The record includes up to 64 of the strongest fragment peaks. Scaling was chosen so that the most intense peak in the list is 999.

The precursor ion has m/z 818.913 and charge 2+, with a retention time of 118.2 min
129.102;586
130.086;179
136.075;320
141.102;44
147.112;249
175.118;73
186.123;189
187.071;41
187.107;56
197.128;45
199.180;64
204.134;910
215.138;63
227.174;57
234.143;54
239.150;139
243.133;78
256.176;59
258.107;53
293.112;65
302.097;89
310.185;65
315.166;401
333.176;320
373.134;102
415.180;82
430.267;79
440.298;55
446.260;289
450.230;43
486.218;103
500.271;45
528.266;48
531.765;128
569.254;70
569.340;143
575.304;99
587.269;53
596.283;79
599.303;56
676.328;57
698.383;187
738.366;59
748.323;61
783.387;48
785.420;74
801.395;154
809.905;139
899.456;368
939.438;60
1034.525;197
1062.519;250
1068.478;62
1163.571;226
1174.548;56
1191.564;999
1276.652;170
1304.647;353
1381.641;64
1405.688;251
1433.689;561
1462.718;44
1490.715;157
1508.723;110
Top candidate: VRALEESNYELEGK [0.99]
Modifications: none; Theoretical neutral mass: 1635.8104 Da; Intensity explained: 85%; Cleavages seen: 11 of 13; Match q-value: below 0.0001; Source protein: Keratin, type I cytoskeletal 10 (KRT10, P13645); Location: 164-177; Measured neutral mass: 1635.811 Da; Order not shown by the fragments: V1-R2, A3-L4
Assignments: {"1191.564": "b10", "204.134": "y2", "129.102": "y1-H2O", "1433.689": "b12", "315.166": "y3-H2O", "899.456": "b8", "1304.647": "b11", "333.176": "y3", "136.075": "imm. Y", "446.260": "y4", "1405.688": "a12", "1062.519": "b9", "147.112": "y1", "1163.571": "a10", "1034.525": "a9", "186.123": "y2-H2O", "698.383": "b6", "130.086": "y1-NH3", "1276.652": "a11", "1490.715": "b13", "569.340": "b5", "809.905": "p-H2O++", "239.150": "b2-NH3", "531.765": "b9++", "575.304": "y5", "596.283": "b10++", "243.133": "int LE", "785.420": "b7", "293.112": "int YE", "310.185": "b3-NH3", "1381.641": "y12", "215.138": "int LE-CO", "1068.478": "y9", "939.438": "y8", "738.366": "y6", "256.176": "b2", "187.107": "y2-NH3", "440.298": "b4", "1462.718": "a13", "450.230": "b8++", "187.071": "int EG"}

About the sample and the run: The material is from Danio rerio. Sample details: material: whole brain homogenate. Proteolysis: trypsin. Which instrument? Q Exactive.